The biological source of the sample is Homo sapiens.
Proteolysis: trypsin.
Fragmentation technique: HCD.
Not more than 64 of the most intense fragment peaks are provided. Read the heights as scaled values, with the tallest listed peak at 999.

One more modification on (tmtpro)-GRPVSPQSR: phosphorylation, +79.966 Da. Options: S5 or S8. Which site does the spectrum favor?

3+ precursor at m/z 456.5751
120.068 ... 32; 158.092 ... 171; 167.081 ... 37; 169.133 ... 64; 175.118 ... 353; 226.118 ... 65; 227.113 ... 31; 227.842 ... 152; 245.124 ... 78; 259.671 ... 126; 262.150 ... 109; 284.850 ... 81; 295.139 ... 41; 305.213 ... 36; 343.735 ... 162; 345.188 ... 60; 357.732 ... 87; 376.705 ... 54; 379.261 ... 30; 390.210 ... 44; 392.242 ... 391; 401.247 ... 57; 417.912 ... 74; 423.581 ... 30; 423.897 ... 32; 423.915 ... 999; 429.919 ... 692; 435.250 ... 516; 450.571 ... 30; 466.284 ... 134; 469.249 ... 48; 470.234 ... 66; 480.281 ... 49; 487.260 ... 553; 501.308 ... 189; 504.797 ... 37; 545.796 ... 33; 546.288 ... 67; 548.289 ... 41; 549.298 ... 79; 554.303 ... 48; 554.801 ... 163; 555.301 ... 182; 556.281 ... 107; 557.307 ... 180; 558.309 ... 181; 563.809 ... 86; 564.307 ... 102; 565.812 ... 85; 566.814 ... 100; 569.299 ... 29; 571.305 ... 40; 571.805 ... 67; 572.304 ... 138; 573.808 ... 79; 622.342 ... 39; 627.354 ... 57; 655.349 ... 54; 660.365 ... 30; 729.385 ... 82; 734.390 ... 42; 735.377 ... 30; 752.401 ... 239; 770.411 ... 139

y2 at 262.150, y3 at 390.210 and y4 at 487.260 can be explained by S5 but not by S8. The modification sits at S5, so the peptide is (tmtpro)-GRPVS(ph)PQSR.

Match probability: 0.99
Fragment ions:
  175.118 y1 +R
  262.150 y2 +S
  390.210 y3 +Q
  487.260 y4 +P
  259.671 b2(2+) +(tmtpro)-GR
  357.732 b4(2+) +PV
  158.092 y1-17
  245.124 y2-17
  469.249 y4-18
  470.234 y4-17
  556.281 y5-98
  655.349 y6-98
  752.401 y7-98
  376.705 y7-98(2+)
  501.308 b2-17
  392.242 b5-98(2+)
  504.797 b7-98(2+)
  423.915 precursor-98(3+)
  450.571 precursor-18(3+)
  226.118 int PQ
  305.213 cleaved tag